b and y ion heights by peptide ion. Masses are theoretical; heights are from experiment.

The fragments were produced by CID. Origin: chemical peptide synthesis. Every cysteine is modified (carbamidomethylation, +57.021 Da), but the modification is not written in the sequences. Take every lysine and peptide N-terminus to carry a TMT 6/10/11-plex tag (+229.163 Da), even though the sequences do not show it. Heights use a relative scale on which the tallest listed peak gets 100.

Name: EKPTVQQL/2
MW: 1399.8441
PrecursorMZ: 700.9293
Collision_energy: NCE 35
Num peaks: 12
359.213 9 b1
457.789 5 b4++
507.323 15 b5++
571.353 61 b6++
588.335 1 y5
635.382 100 b7++
685.388 9 y6
716.471 16 b2
914.571 4 b4
1013.640 14 b5
1042.646 7 y7
1141.698 11 b6

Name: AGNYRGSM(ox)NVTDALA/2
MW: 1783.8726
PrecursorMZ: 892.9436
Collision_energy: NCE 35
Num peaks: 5
648.322 5 b10++
698.846 3 b11++
756.359 100 b12++
791.436 34 b5
848.458 45 b6

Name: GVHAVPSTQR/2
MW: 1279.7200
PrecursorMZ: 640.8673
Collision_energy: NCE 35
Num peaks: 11
287.192 25 b1
294.659 12 y5++
386.260 38 b2
523.319 50 b3
588.310 88 y5
594.356 75 b4
687.378 38 y6
693.424 100 b5
758.416 50 y7
895.474 62 y8
1106.616 12 b9

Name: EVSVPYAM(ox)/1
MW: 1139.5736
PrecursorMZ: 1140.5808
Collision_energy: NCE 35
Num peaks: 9
359.213 12 b1
458.281 19 b2
497.206 12 y4
545.313 42 b3
596.275 1 y5
644.382 100 b4
741.434 2 b5
904.498 7 b6
975.535 12 b7

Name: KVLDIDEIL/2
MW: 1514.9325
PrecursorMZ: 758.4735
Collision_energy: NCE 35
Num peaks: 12
457.807 30 b4++
514.349 5 b5++
571.863 52 b6++
587.428 2 b1
636.384 100 b7++
686.497 1 b2
692.926 64 b8++
799.581 2 b3
914.608 3 b4
1027.692 1 b5
1142.719 2 b6
1271.761 3 b7

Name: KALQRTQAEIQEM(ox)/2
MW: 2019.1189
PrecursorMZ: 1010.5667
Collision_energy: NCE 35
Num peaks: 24
423.154 2 y3
561.266 2 y9++
587.428 6 b1
642.911 5 b7++
658.465 2 b2
665.281 1 y5
678.430 5 b8++
742.951 38 b9++
771.549 3 b3
799.493 18 b10++
863.522 39 b11++
864.377 5 y7
899.608 9 b4
928.044 100 b12++
965.424 5 y8
1055.709 3 b5
1121.526 1 y9
1156.757 2 b6
1249.584 2 y10
1284.815 4 b7
1355.852 3 b8
1433.705 3 y12
1484.895 4 b9
1597.979 6 b10

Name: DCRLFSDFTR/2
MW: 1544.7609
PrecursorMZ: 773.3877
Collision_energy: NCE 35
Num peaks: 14
345.197 6 b1
423.235 29 y3
505.228 1 b2
521.277 1 y8++
562.274 8 b7++
601.293 100 y9++
625.294 2 y5
635.808 1 b8++
661.329 2 b3
686.332 4 b9++
885.446 5 y7
1123.540 28 b7
1201.578 4 y9
1371.656 3 b9

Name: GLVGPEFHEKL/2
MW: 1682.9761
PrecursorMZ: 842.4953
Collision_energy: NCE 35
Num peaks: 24
287.192 20 b1
400.276 49 b2
489.360 37 y2
499.344 58 b3
556.366 31 b4
564.816 3 y7++
593.327 9 y8++
598.319 3 b9++
618.402 27 y3
642.861 9 y9++
653.418 1 b5
699.403 6 y10++
755.461 35 y4
776.948 80 b10++
782.461 33 b6
902.530 40 y5
929.529 19 b7
1031.572 5 y6
1066.588 21 b8
1128.625 44 y7
1185.646 100 y8
1195.631 30 b9
1284.715 32 y9
1397.799 5 y10

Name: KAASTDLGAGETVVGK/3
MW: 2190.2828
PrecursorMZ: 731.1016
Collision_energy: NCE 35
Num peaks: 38
329.736 2 b2++
365.255 3 b3++
376.276 13 y1
408.771 2 b4++
433.297 75 y2
459.777 2 y7++
495.295 1 y8++
516.808 89 b6++
532.366 100 y3
573.350 29 b7++
580.348 2 y10++
587.428 3 b1
601.861 26 b8++
631.434 35 y4
637.379 51 b9++
637.861 19 y11++
658.465 2 b2
665.890 25 b10++
688.385 3 y12++
767.420 3 y14++
780.935 47 b12++
816.534 9 b4
830.470 51 b13++
861.524 8 y6
880.004 87 b14++
908.514 17 b15++
917.582 3 b5
918.546 22 y7
989.583 4 y8
1032.609 7 b6
1046.604 11 y9
1145.693 5 b7
1159.688 11 y10
1202.714 3 b8
1273.752 4 b9
1274.715 2 y11
1330.773 2 b10
1459.816 1 b11

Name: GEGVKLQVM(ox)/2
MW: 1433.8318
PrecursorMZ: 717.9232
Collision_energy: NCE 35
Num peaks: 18
265.122 1 y2
287.192 1 b1
393.180 2 y3
416.234 8 b2
465.295 7 b5++
473.256 2 b3
506.264 2 y4
521.837 8 b6++
572.324 8 b4
585.866 51 b7++
635.400 100 b8++
863.522 2 y5
929.582 4 b5
1019.612 7 y7
1042.666 5 b6
1148.655 1 y8
1170.725 4 b7
1269.793 1 b8

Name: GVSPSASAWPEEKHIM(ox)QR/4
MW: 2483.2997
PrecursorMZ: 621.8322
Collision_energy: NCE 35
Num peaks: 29
350.682 1 y5++
386.260 2 b2
450.213 6 y3
471.589 21 y9+++
473.292 6 b3
529.311 2 y6++
533.615 12 y10+++
557.294 5 y11+++
563.297 2 y4
586.305 7 y12+++
593.832 3 y7++
609.984 3 y13+++
638.995 4 y14+++
641.344 3 b14+++
657.377 3 b5
658.353 5 y8++
679.039 4 b15+++
700.356 2 y5
706.880 100 y9++
728.414 5 b6
770.737 2 b17+++
799.919 33 y10++
815.446 3 b7
835.438 9 y11++
878.954 8 y12++
886.483 20 b8
914.472 2 y13++
957.988 1 y14++
1072.562 3 b9

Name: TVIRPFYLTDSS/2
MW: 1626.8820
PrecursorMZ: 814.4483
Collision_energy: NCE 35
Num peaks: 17
331.218 1 b1
430.286 2 b2
543.370 3 b3
553.832 2 b7++
610.374 3 b8++
660.898 5 b9++
699.471 3 b4
718.411 100 b10++
761.927 16 b11++
796.524 5 b5
929.425 2 y8
943.593 1 b6
1085.526 3 y9
1106.656 2 b7
1198.610 2 y10
1219.740 2 b8
1297.679 2 y11

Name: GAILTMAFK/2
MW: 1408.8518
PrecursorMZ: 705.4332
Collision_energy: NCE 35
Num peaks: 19
287.192 17 b1
358.229 54 b2
376.276 61 y1
470.280 7 y6++
471.313 85 b3
523.344 60 y2
526.822 2 y7++
562.341 3 y8++
584.397 79 b4
594.381 69 y3
685.445 62 b5
725.422 52 y4
816.485 41 b6
826.469 100 y5
887.522 45 b7
939.553 82 y6
1034.591 32 b8
1052.638 39 y7
1123.675 11 y8